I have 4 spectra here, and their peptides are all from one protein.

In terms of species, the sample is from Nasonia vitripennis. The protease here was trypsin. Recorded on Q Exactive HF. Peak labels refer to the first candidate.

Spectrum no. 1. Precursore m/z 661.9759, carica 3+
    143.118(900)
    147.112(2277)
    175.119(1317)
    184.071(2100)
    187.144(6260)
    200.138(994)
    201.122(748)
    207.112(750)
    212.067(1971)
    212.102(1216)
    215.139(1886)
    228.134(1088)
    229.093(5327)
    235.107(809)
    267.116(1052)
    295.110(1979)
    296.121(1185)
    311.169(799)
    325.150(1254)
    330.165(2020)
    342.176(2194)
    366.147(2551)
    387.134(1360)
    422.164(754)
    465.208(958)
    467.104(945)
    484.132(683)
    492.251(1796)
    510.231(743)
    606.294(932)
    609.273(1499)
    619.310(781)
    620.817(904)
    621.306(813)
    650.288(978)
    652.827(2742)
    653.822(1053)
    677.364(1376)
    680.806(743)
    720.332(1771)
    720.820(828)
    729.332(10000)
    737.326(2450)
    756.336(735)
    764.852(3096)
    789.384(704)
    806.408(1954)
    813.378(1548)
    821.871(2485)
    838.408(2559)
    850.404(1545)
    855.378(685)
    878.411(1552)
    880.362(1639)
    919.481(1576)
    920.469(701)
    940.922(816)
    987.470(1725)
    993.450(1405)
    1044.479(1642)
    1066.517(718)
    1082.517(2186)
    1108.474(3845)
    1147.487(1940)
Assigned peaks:
y1+: 147.112
y4+: 465.208
y6+: 650.288
y7+: 737.326
y8+: 850.404
y9+: 987.470
y10+: 1147.487
y12++: 680.806
y13++: 729.332
y14++: 764.852
y15++: 821.871
y16++: 878.411
b2+: 229.093
b3+: 342.176
y2-H2O+: 200.138
y2-NH3+: 201.122
y13-NH3++: 720.820
y14-NH3++: 756.336
b2-NH3+: 212.067
b3-NH3+: 325.150
b5-NH3+: 510.231
b6-H2O+: 606.294
b7-H2O+: 720.332
int PN: 212.102
int NL: 228.134
int PNV: 311.169
Best candidate: NNLNAPNVC(+57.02)HLSGQC(+57.02)SAK - 0.99

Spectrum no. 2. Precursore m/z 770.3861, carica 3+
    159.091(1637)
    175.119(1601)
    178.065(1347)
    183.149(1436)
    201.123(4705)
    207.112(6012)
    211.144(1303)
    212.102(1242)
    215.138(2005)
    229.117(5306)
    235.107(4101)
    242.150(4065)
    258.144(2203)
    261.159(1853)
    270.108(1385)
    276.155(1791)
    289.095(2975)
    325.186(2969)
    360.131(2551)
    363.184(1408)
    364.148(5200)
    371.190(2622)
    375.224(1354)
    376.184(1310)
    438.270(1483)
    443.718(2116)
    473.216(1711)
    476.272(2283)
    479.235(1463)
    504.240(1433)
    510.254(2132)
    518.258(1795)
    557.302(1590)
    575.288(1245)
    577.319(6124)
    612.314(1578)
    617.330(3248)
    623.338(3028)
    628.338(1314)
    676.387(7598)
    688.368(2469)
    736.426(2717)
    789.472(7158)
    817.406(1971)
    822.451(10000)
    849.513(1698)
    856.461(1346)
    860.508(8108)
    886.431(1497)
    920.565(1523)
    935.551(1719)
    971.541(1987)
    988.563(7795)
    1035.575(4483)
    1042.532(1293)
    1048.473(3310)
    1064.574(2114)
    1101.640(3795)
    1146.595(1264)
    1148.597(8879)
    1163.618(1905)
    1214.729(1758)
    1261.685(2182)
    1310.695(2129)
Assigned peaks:
y2+: 276.155
y3+: 375.224
y4+: 476.272
y5+: 577.319
y6+: 676.387
y7+: 789.472
y8+: 860.508
y9+: 988.563
y10+: 1148.597
y11+: 1261.685
b2+: 242.150
b3+: 371.190
b4+: 518.258
b5+: 617.330
b6+: 688.368
b7+: 817.406
b9+: 1048.473
y2-H2O+: 258.144
y9-NH3+: 971.541
int VT: 201.123
int C(+57.02)Q: 289.095
int C(+57.02)QA: 360.131
int AIC(+57.02)Q: 473.216
Best candidate: IQEFVAEC(+57.02)AIC(+57.02)QAIVTTVEK - 0.99
Likely co-fragmented peptide: VEFQDALILFSEK [z=2] - b2+ 229.117, y3+ 363.184, b3+ 376.184, y4+ 510.254, y5+ 623.338, y6+ 736.426, y7+ 849.513, y9+ 1035.575, y11+ 1310.695

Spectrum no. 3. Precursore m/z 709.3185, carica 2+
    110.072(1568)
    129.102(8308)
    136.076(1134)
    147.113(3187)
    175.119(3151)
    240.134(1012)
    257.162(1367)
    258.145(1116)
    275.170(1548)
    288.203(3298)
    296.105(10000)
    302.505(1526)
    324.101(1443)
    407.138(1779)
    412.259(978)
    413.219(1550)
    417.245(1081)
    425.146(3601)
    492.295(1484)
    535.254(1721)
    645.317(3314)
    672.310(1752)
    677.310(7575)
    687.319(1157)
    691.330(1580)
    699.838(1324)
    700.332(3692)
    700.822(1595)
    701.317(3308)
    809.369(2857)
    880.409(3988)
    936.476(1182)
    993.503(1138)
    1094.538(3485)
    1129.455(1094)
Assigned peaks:
y1+: 147.113
y2+: 275.170
y4+: 535.254
y5+: 672.310
y6+: 809.369
y7+: 880.409
y9+: 1094.538
b2+: 324.101
b3+: 425.146
y1-H2O+: 129.102
y2-H2O+: 257.162
y2-NH3+: 258.145
b3-H2O+: 407.138
a2+: 296.105
immonium H: 110.072
immonium Y: 136.076
Best candidate: C(+57.02)YTIAHHMEQK - 0.99

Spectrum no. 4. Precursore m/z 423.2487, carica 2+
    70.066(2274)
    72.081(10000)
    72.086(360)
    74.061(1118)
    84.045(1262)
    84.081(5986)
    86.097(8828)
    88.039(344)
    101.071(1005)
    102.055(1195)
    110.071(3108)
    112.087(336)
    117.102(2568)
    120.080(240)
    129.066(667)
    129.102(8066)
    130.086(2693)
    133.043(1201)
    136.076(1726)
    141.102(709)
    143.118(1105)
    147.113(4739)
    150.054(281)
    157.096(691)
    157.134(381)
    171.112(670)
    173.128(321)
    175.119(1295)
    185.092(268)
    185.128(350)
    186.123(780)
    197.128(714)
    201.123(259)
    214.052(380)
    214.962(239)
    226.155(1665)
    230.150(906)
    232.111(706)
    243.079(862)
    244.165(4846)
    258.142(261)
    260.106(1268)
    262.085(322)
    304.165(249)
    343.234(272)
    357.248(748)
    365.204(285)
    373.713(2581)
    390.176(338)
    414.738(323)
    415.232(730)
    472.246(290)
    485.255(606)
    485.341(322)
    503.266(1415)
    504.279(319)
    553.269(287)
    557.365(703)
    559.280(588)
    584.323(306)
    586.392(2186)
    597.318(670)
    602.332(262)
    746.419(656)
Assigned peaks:
y1+: 147.113
y2+: 244.165
y3+: 357.248
y4+: 485.341
y5+: 586.392
y6+: 746.419
y6++: 373.713
b2+: 260.106
b5+: 602.332
y1-H2O+: 129.102
y1-NH3+: 130.086
y2-H2O+: 226.155
y6-NH3++: 365.204
b5-H2O+: 584.323
a2+: 232.111
prec-NH3++: 414.738
int TK: 230.150
int C(+57.02)T: 262.085
int TKL: 343.234
int C(+57.02)TKL: 503.266
immonium P: 70.066
immonium V: 72.081
immonium T: 74.061
immonium K-NH3: 84.081
immonium L/I: 86.097
immonium C(cam): 133.043
Best candidate: VC(+57.02)TKLPK - 0.99

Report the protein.
Uncharacterized protein (100119722, A0A7M7G8H0).

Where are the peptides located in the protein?
CYTIAHHMEQK (192-202), NNLNAPNVCHLSGQCSAK (246-263), VCTKLPK (665-671), IQEFVAECAICQAIVTTVEK (937-956).

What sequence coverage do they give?
The peptides cover 56 of the 1113 residues, i.e. 5%.